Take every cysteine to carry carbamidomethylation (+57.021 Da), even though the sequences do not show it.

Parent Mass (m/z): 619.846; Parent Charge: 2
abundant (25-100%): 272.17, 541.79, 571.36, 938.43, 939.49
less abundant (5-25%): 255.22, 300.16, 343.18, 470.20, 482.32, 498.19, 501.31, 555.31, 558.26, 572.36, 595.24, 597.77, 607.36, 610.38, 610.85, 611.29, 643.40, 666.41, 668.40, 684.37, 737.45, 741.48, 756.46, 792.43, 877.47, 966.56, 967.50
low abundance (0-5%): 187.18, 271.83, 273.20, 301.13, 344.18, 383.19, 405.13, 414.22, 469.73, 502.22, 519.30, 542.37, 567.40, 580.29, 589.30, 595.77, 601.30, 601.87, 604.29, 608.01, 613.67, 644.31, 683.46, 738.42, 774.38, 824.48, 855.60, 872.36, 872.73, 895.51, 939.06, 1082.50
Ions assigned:
y(6)^2: 343.18
a(5): 470.20
b(5): 498.19
y(10)^2: 541.79
b(6): 555.31
y(5): 571.36
y(5) 13C: 572.36
p-H2O^2: 610.85
y(6)-H2O: 666.41
b(7): 668.40
y(6): 684.37
a(8): 737.45
y(7): 741.48
b(9)-NH3: 877.47
Proposed peptide: GVPLMGLPELGR
Match probability: 90%
Theoretical neutral mass: 1237.6853 Da; Explained intensity: 43%; Backbone bonds with an ion: 4 of 11; Protein: Leishmanolysin-like peptidase (AB1Y20_010821, A0AB34ITW1)

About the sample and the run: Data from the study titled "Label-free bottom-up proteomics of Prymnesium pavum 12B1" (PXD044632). The sample was sourced from Prymnesium parvum. Experimental condition: strain: 12B1; material: lyophilized cell pellet; extract: tryptic peptides (urea/SDS lysate). Protease: trypsin. The peptide ions were fragmented by CID; the mass spectrometer was Orbitrap Fusion. MS2 resolution: low (0.5 m/z tolerance).